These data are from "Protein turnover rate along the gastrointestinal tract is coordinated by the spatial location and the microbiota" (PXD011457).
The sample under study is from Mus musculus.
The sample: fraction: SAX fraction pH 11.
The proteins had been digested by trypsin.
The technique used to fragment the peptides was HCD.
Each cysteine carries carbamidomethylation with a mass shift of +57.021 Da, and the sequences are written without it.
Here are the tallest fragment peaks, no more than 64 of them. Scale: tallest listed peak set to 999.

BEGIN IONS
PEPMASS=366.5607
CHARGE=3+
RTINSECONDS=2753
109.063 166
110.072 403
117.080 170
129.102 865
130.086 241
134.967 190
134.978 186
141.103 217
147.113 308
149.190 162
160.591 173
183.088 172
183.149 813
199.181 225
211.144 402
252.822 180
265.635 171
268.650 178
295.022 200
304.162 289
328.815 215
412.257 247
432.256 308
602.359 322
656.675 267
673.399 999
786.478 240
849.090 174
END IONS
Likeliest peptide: TPLIAAVERK
Probability correct: 99%
Elemental formula: C49H88N14O14; Theoretical neutral mass: 1096.6604 Da; Mass error: -0.2 ppm; Share of listed intensity explained: 39%; Cleavages seen: 5 of 9; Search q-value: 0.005; Source protein: 2-5A-dependent ribonuclease (Rnasel, Q05921); Protein's organism: Mus musculus
Marked peaks: 147.113 is y1 +K | 432.256 is y3 +ER | 602.359 is y5 +AV | 673.399 is y6 +A | 786.478 is y7 +I | 129.102 is y1-H2O | 130.086 is y1-NH3